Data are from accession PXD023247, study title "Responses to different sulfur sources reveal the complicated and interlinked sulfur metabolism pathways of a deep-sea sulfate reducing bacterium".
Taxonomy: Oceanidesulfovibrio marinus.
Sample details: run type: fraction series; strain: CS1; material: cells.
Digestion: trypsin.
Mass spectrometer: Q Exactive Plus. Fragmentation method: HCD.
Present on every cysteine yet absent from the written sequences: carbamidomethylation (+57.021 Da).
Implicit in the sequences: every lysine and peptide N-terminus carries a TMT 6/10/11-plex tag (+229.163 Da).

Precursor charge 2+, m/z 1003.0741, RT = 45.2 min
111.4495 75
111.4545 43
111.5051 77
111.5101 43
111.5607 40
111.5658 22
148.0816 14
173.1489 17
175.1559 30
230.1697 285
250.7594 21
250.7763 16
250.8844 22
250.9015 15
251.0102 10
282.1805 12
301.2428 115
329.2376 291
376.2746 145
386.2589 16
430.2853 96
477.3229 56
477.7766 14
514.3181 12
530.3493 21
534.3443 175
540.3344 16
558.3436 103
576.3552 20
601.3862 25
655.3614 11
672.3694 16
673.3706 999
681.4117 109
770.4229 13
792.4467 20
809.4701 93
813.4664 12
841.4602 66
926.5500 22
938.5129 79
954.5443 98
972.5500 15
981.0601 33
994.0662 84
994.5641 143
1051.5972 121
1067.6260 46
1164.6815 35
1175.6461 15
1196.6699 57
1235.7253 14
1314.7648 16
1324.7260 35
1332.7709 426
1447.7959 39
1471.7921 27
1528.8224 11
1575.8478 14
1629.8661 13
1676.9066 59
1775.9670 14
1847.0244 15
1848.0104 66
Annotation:
  376.27 y1 +K
  477.32 y2 +T
  534.34 y3 +G
  681.41 y4 +F
  809.47 y5 +Q
  938.51 y6 +E
  1051.60 y7 +L
  1164.68 y8 +I
  1235.73 y9 +A
  1332.77 y10 +P
  1447.80 y11 +D
  1575.85 y12 +Q
  1676.91 y13 +T
  329.24 b1 +V
  430.29 b2 +T
  558.34 b3 +Q
  673.37 b4 +D
  770.42 b5 +P
  841.46 b6 +A
  954.54 b7 +I
  1067.63 b8 +L
  1196.67 b9 +E
  1324.73 b10 +Q
  1471.79 b11 +F
  1528.82 b12 +G
  1629.87 b13 +T
  792.45 y5-NH3
  1314.76 y10-H2O
  540.33 b3-H2O
  655.36 b4-H2O
  301.24 a1
  530.35 a3
  813.47 a6
  926.55 a7
  994.07 parent-H2O^2
  994.56 parent-NH3^2
  282.18 internal-PAI
  230.17 tag ion
Proposed peptides:
1) VTQDPAILEQFGTK [secure]
Precursor error: +1.9 ppm; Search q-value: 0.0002; Observed mass: 2004.134 Da; Stretches of unproven order: none